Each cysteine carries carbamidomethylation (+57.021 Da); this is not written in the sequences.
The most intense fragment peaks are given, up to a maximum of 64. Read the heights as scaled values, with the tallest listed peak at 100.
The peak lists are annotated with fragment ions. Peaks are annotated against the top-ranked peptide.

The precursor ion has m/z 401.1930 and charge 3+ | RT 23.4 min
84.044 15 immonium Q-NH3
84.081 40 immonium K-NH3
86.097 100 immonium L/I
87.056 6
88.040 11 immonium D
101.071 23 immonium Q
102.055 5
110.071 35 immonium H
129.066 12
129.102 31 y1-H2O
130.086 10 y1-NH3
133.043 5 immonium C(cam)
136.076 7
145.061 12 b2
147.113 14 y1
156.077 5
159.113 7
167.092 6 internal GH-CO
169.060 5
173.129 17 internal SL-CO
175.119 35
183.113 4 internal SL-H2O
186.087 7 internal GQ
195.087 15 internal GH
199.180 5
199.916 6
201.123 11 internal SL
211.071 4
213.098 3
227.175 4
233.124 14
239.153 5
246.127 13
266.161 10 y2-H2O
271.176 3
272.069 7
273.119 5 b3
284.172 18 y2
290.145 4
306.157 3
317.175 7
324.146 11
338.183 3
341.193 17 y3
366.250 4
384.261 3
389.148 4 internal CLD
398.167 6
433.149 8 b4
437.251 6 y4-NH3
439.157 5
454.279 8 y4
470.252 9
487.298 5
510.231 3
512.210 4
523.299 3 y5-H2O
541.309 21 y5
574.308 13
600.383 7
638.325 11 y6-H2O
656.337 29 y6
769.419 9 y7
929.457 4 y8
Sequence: SGQCLDSLGHK
Confidence: near certain
Elemental formula: C48H80N16O18S; Calculated monoisotopic mass: 1200.5557 Da; Precursor mass error: +1.2 ppm; Matched intensity: 68%; Cleavages seen: 9 of 10; Source protein: Polypeptide N-acetylgalactosaminyltransferase (A0A5K4F6W6); Location: 449-459; Residues the ladder does not order: S1-G2

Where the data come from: The sample was sourced from Schistosoma mansoni. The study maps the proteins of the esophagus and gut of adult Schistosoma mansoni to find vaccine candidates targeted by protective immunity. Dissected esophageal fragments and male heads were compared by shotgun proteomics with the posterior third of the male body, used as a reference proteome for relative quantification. Sample details: material: esophageal fragment; time: adult, 45 days after mouse infection. The proteins underwent trypsin digestion.